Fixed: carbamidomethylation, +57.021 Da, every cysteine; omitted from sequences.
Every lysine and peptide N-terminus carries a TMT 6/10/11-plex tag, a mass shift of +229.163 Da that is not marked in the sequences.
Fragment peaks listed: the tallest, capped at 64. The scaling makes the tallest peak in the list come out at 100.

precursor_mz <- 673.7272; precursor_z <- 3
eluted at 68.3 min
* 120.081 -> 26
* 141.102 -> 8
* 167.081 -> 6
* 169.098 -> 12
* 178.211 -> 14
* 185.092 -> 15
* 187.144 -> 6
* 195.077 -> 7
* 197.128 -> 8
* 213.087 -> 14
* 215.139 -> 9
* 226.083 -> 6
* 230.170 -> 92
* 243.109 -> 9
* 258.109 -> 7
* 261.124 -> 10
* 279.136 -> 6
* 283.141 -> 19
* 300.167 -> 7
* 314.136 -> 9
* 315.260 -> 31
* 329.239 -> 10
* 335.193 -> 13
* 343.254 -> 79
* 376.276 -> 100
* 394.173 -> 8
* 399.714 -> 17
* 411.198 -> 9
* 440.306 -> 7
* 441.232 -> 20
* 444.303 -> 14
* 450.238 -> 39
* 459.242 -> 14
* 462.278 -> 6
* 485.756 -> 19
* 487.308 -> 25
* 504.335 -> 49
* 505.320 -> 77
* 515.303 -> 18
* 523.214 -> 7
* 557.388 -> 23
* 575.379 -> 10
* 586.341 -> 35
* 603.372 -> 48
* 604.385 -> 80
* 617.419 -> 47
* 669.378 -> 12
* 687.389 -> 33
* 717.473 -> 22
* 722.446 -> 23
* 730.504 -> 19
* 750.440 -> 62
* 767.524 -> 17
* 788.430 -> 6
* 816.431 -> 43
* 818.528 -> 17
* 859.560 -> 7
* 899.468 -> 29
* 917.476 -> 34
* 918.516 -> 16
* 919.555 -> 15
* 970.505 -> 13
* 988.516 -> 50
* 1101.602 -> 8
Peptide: IPYFPANQEILQK
Confidence in the match: 0.99
Theoretical neutral mass: 2018.1606 Da; Precursor mass error: -0.4 ppm; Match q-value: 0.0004; Protein match: Adenylosuccinate synthetase isozyme 1 (Adss1, P28650); Protein positions: 386-398; Taxon: Mus musculus; Measured neutral mass: 2018.160 Da; Order not fixed by the main ion series: P5-E9
Ion assignments: 376.276 is y1 | 230.170 is whole tag | 343.254 is b1 | 750.440 is b4 | 504.335 is y2 | 603.372 is b3 | 617.419 is y3 | 315.260 is a1 | 120.081 is immonium F | 487.308 is y2-NH3 | 722.446 is a4 | 730.504 is y4 | 283.141 is int. PAN | 575.379 is a3 | 411.198 is int. PANQ | 440.306 is b2

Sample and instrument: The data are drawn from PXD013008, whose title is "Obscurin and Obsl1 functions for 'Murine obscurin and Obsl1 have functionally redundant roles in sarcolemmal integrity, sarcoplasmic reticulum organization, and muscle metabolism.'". Biological source: Mus musculus. For digestion, trypsin was used. Precursors were fragmented using HCD; instrument: LTQ Orbitrap Elite.